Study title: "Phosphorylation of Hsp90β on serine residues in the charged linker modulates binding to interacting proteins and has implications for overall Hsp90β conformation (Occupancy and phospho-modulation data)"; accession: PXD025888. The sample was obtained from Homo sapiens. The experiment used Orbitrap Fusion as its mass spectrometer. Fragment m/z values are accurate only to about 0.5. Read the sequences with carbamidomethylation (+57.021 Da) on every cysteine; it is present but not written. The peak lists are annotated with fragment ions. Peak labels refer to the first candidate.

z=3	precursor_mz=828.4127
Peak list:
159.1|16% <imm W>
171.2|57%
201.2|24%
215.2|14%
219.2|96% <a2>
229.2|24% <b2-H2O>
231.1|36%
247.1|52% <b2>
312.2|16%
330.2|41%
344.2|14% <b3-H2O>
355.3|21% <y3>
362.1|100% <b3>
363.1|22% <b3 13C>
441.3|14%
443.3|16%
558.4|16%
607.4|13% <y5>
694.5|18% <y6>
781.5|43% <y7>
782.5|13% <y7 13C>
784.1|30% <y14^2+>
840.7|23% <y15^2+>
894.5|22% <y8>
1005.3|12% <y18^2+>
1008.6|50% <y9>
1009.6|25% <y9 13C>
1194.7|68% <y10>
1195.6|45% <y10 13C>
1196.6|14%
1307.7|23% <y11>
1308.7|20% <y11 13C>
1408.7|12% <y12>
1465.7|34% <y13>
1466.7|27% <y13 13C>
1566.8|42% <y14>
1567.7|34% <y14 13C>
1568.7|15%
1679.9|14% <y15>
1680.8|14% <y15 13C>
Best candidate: DMDLTEVITGTLWNLSSHDSIK[Label:13C(6)15N(2)] - almost certain
Formula: C101[13C]6H171N25[15N]2O38S
Calculated monoisotopic mass: 2482.2141 Da
Matched intensity: 78%
Cleavages seen: 15 of 21
Protein: Catenin delta-1 (CTNND1, O60716)
Position in protein: 465-486
Order not fixed by the main ion series: D1-M2, T5-V7, H18-D19, S20-K22